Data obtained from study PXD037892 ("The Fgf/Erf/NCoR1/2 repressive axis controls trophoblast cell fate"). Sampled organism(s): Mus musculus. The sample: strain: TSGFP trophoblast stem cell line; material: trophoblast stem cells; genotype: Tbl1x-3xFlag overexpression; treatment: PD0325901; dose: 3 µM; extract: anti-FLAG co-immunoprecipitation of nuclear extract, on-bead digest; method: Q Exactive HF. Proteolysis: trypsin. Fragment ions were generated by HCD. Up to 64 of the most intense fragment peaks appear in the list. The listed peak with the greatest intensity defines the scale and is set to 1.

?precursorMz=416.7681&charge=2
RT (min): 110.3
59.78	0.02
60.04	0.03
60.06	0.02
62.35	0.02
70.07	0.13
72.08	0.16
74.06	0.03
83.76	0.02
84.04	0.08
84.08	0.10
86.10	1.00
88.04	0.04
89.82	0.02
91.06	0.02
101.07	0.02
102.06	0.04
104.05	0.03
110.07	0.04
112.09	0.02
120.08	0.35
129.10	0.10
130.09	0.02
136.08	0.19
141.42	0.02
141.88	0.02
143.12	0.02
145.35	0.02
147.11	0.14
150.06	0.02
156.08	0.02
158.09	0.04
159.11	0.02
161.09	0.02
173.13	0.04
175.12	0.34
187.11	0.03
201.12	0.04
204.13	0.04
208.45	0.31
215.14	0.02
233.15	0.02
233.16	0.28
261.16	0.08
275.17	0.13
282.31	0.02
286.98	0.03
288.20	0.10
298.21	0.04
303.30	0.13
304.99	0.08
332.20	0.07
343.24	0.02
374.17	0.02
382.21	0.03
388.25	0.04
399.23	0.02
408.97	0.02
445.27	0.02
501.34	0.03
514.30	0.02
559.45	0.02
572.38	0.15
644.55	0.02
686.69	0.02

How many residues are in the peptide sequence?
8 residues in total.

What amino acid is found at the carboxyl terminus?
Lysine (K)

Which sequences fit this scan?
IFALLAGK, probability 99%

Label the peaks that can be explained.
147.11 (y(1) +K), 204.13 (y(2) +G), 275.17 (y(3) +A), 388.25 (y(4) +L), 501.34 (y(5) +L), 572.38 (y(6) +A), 261.16 (b(2) +IF), 332.20 (b(3) +A), 445.27 (b(4) +L), 129.10 (y(1)-H2O), 130.09 (y(1)-NH3), 187.11 (y(2)-NH3), 233.16 (a(2)), 298.21 (internal ALL), 84.08 (immonium K-NH3), 86.10 (immonium L/I), 120.08 (immonium F)

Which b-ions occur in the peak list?
b2, b3 and b4.

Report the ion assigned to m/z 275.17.
The identity of the m/z 275.17 peak is y(3): the last 3 residues (AGK), charge 1+.